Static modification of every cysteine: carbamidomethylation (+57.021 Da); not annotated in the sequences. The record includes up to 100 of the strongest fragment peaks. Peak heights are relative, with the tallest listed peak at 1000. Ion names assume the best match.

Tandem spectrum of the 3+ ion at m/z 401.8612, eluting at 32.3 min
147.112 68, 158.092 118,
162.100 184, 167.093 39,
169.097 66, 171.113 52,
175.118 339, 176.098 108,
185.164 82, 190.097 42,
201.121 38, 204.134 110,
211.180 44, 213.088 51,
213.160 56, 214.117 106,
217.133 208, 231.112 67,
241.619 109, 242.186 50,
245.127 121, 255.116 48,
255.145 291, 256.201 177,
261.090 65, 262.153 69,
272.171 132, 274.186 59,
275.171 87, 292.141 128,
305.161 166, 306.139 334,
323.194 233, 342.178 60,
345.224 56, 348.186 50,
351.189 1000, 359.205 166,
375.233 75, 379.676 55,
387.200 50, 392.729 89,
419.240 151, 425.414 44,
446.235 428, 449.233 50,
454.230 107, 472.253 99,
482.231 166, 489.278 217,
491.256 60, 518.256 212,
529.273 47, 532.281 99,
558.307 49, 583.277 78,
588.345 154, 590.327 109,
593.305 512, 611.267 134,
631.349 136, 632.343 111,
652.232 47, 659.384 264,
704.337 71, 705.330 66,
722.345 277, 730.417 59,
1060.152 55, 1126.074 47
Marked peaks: 351.189 -> b3, 593.305 -> y5, 446.235 -> y4, 175.118 -> y1, 306.139 -> b5++, 255.145 -> y2-NH3, 722.345 -> y6, 323.194 -> a3, 359.205 -> y3, 482.231 -> b4, 611.267 -> b5, 272.171 -> y2, 158.092 -> y1-NH3, 241.619 -> b4++, 176.098 -> b3++, 583.277 -> a5, 704.337 -> y6-H2O, 261.090 -> internal-ME, 342.178 -> y3-NH3, 379.676 -> b6++, 167.093 -> b3-H2O++
Ranked matches:
1) RGHMEFSSPR: 0.99
Modified residues: none
Molecular formula: C50H78N18O15S
Calculated monoisotopic mass: 1202.5615 Da
Mass error: +0.2 ppm
Intensity explained: 51%
Precursor neutral mass: 1202.562 Da

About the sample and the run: Species: Arabidopsis thaliana. Protein digestion was performed with trypsin.